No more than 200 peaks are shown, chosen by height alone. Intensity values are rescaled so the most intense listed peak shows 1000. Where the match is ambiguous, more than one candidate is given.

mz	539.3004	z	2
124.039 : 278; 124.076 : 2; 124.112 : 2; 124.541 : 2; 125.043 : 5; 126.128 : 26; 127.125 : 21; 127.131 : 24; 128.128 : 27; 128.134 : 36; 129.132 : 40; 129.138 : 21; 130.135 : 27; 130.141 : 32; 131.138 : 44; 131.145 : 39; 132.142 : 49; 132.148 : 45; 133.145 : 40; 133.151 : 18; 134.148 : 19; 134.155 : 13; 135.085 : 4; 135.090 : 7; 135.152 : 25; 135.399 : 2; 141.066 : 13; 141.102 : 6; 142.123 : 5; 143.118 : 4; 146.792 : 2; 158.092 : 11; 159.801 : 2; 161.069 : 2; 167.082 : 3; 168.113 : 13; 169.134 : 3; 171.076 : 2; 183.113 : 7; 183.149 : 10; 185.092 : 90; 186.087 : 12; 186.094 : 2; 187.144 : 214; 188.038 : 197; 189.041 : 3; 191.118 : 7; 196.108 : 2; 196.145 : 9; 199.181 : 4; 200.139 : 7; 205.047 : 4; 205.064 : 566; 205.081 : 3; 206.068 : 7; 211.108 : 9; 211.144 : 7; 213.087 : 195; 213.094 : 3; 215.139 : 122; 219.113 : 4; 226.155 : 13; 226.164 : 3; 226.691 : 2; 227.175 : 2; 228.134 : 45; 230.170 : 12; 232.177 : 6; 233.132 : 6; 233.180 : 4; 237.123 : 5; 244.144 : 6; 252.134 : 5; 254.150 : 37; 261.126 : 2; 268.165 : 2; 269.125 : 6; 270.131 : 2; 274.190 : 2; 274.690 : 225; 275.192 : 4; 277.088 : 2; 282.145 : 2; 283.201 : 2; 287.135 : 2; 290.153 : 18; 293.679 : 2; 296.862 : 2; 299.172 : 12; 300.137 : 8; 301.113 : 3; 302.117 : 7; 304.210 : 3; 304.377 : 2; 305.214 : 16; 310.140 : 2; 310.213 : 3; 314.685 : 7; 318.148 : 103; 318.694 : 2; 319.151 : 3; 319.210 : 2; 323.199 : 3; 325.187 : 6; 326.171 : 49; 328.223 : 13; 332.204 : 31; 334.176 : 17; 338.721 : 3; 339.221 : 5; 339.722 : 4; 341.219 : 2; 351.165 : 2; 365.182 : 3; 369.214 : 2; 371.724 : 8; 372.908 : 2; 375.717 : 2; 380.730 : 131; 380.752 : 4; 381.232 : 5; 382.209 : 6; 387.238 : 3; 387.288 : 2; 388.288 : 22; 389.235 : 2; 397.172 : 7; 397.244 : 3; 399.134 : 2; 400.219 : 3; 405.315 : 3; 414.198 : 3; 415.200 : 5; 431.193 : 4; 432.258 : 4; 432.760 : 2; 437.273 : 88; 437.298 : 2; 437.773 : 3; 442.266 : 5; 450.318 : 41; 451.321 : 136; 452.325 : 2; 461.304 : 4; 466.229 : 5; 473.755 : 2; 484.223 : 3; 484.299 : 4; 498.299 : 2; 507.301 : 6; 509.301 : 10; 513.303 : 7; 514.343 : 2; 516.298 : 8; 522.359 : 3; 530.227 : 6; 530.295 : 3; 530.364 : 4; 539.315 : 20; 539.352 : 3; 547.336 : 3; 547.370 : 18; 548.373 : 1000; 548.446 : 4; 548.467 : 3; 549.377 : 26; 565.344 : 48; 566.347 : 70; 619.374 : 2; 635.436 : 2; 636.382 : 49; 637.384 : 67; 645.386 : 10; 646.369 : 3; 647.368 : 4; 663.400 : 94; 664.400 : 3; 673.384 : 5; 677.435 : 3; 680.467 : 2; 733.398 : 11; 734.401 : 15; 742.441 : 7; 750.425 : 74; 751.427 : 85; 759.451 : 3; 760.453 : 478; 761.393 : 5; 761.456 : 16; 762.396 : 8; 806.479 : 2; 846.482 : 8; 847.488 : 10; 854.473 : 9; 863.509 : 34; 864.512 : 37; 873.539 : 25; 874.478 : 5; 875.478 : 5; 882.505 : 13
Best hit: GM[+15.9949]LPDPK[+304.2071]
How sure: 99%
Runners-up: none close
Modifications: oxidation on M2 and a TMTpro tag on K7; Explained intensity: 63%; Cleavages seen: 5 of 6; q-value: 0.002; Neutral mass: 1076.586 Da; Order taken from the database: G1-M2
Matched peaks: 451.321 [y1]; 548.373 [y2]; 663.400 [y3]; 760.453 [y4]; 380.730 [y4++]; 873.539 [y5]; 437.273 [y5++]; 205.064 [b2]; 318.148 [b3]; 415.200 [b4]; 530.227 [b5]; 530.364 [y2-H2O]; 645.386 [y3-H2O]; 646.369 [y3-NH3]; 742.441 [y4-H2O]; 371.724 [y4-H2O++]; 141.066 [b2-CH4SO]; 254.150 [b3-CH4SO]; 300.137 [b3-H2O]; 466.229 [b5-CH4SO]; 290.153 [a3]; 507.301 [parent-CH4SO++]; 530.295 [parent-H2O++]; 183.149 [int. LP-CO]; 185.092 [int. PD-CO]; 211.144 [int. LP]; 213.087 [int. PD]; 233.132 [int. M[+15.9949]L-CO]; 261.126 [int. M[+15.9949]L]; 310.140 [int. PDP]; 326.171 [int. LPD]; 305.214 [tag ion]; 126.128 [reporter ion]; 127.125 [reporter ion]; 127.131 [reporter ion]; 128.128 [reporter ion]; 128.134 [reporter ion]; 129.132 [reporter ion]; 129.138 [reporter ion]; 130.135 [reporter ion]; 130.141 [reporter ion]; 131.138 [reporter ion]; 131.145 [reporter ion]; 132.142 [reporter ion]; 132.148 [reporter ion]; 133.145 [reporter ion]; 133.151 [reporter ion]; 134.148 [reporter ion]; 134.155 [reporter ion]; 135.152 [reporter ion]; 186.094 [int. PD-CO M+1]; 206.068 [b2 M+1]; 319.151 [b3 M+1]; 381.232 [y4++ M+1]; 437.773 [y5++ M+1]; 452.325 [y1 M+1]; 549.377 [y2 M+1]; 664.400 [y3 M+1]; 761.456 [y4 M+1]

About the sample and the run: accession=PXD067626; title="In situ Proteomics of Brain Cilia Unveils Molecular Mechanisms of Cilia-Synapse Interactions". Origin (species): Mus musculus. Sample details: extract: streptavidin-enriched biotinylated proteins; fraction: fraction 6. enzyme=trypsin. Fragmentation method: HCD.